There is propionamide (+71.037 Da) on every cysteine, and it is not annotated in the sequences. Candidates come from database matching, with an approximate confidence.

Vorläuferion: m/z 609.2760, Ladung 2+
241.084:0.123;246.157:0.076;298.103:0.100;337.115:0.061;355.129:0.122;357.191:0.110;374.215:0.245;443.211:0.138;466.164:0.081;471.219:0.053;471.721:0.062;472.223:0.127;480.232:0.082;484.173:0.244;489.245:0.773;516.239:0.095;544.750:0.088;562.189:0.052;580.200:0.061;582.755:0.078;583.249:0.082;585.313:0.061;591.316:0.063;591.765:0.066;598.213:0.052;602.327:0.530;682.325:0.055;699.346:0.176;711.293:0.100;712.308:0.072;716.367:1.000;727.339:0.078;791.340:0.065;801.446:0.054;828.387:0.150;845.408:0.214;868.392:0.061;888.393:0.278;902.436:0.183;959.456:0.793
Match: EEGGENLDQAR, secure
Modifications: none | Formula: C47H76N16O22 | Theoretical neutral mass: 1216.5320 Da | Precursor mass error: +4.5 ppm | Bond coverage: 9 of 10 | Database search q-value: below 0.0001 | Protein match: Annexin A6 (ANXA6, P08133) | Protein positions: 510-520 | Observed mass: 1216.537 Da
Labelled peaks: 246.157 (y2 +AR), 374.215 (y3 +Q), 489.245 (y4 +D), 602.327 (y5 +L), 716.367 (y6 +N), 845.408 (y7 +E), 902.436 (y8 +G), 959.456 (y9 +G), 480.232 (y9^2), 544.750 (y10^2 +E), 357.191 (y3-17), 472.223 (y4-17), 699.346 (y6-17), 828.387 (y7-17), 443.211 (y8-17^2), 471.219 (y9-18^2), 471.721 (y9-17^2), 241.084 (b2-18), 298.103 (b3-18), 355.129 (b4-18), 484.173 (b5-18), 598.213 (b6-18), 711.293 (b7-18)

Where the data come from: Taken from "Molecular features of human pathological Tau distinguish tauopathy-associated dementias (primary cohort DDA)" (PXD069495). Sample species: Homo sapiens. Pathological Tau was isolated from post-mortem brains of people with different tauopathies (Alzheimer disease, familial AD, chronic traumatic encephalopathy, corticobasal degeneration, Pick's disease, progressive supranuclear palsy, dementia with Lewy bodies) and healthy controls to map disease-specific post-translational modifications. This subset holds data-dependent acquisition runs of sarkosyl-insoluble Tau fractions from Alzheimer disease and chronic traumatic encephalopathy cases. Sample details: material: cerebral cortex; clinical group: Alzheimer disease; extract: sarkosyl-insoluble fraction. The proteins were cleaved with trypsin. Note that the instrument was timsTOF Pro.